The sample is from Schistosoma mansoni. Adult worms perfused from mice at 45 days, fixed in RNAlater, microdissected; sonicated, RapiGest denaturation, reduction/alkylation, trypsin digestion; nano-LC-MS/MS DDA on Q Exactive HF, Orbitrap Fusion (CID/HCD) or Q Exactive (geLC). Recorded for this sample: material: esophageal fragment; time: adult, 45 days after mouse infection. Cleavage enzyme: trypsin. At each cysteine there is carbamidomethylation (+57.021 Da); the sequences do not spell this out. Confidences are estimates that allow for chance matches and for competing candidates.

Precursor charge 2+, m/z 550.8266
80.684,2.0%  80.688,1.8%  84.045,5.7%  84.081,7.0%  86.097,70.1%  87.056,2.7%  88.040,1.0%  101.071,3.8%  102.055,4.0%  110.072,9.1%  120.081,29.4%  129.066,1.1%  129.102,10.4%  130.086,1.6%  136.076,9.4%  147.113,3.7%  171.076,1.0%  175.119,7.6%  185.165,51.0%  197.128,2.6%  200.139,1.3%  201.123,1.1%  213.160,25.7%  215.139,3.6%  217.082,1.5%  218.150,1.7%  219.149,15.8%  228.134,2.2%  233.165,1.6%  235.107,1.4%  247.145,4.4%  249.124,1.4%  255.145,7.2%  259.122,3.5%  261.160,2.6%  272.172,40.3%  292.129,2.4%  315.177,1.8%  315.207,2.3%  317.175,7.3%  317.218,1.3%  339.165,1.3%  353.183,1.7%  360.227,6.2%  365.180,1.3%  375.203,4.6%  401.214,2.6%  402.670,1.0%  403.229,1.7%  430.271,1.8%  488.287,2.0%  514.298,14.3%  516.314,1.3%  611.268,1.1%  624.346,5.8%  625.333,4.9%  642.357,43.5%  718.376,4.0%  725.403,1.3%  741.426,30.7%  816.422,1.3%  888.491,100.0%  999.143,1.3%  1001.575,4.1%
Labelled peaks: y1+ (175.119) | y2+ (272.172) | y3+ (401.214) | y4+ (514.298) | y5+ (642.357) | y6+ (741.426) | y7+ (888.491) | y8+ (1001.575) | b2+ (213.160) | b3+ (360.227) | y2-NH3+ (255.145) | y5-H2O+ (624.346) | y5-NH3+ (625.333) | a2+ (185.165) | int VQ-CO (200.139) | int FV-CO (219.149) | int VQ (228.134) | int IF-CO (233.165) | int FV (247.145) | int IF (261.160) | int FVQ (375.203) | int IFVQ (488.287) | E-H2O immonium (84.045) | L/I immonium (86.097) | Q immonium (101.071) | E immonium (102.055) | F immonium (120.081)
Putative peptide: VIFVQLEPR, probability 0.99
Modifications: none; Molecular formula: C52H85N13O13; Calculated mass: 1099.6390 Da; Error: -0.3 ppm; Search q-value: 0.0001; Protein: Ubiquitin carboxyl-terminal hydrolase (A0A3Q0KLB4); Location: 209-217; Organism: Schistosoma mansoni; Precursor neutral mass: 1099.639 Da; Order not fixed by the main ion series: none